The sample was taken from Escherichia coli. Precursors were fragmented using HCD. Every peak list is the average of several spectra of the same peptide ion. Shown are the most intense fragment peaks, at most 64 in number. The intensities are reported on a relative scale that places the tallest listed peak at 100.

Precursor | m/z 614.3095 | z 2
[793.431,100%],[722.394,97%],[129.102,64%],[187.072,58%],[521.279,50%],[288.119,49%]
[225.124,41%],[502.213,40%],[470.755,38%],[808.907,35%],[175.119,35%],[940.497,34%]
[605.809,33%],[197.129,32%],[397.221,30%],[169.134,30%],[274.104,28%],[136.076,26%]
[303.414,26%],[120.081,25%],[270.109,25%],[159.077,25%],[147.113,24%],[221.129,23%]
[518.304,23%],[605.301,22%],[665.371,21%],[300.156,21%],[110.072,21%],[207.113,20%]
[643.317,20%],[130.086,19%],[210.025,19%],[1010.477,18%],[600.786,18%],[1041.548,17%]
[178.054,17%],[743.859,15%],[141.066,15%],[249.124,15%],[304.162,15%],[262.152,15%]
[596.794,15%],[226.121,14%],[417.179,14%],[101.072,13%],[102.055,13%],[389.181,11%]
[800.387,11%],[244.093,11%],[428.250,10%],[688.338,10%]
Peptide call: GETFAGFKQSR
Conf.: confident
Other possibilities: -
From protein: Ribonucleoside-diphosphate reductase 2 subunit alpha (nrdE, P39452); Position in protein: 517-527; Species: Escherichia coli
Ions assigned:
m/z 101.072: immonium Q
m/z 102.055: immonium E
m/z 120.081: immonium F
m/z 159.077: a(2)+
m/z 175.119: y(1)+
m/z 187.072: b(2)+
m/z 221.129: internal-TF-CO
m/z 249.124: internal-TF
m/z 262.152: y(2)+
m/z 270.109: b(3)-H2O+
m/z 288.119: b(3)+
m/z 397.221: y(7)++
m/z 417.179: b(4)-H2O+
m/z 470.755: y(8)++
m/z 518.304: y(4)+
m/z 521.279: y(9)++
m/z 605.301: parent-H2O++
m/z 665.371: y(5)+
m/z 722.394: y(6)+
m/z 793.431: y(7)+
m/z 940.497: y(8)+
m/z 1041.548: y(9)+